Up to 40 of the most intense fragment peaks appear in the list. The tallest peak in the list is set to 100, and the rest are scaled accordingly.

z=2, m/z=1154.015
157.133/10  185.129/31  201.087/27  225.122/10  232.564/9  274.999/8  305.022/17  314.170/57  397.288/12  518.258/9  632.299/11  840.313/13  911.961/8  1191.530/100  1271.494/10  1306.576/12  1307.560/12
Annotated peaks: a2 = 157.13, b2 = 185.13, int. AE = 201.09, b3 = 314.17, y4 = 518.26, y5 = 632.30, y9 = 1191.53, y10 = 1306.58
Suggested sequence: IAELDEQMADPEFWNDQQK
Conf.: 90%
PTMs: none; Calculated monoisotopic mass: 2306.0161 Da; Intensity explained: 72%; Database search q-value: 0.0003; From protein: Peptide chain release factor 2 (prfB, P28367); Location: 33-51; Organism: Bacillus subtilis; Measured neutral mass: 2306.015 Da; Order taken from the database: I1-A2, L4-A9, P11-W14, D16-K19

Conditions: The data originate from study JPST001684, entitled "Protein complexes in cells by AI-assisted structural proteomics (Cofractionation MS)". The sample derives from Bacillus subtilis subsp. subtilis str. 168. Experimental condition: strain: 168. Digestion protease: trypsin. The instrument used was Q Exactive.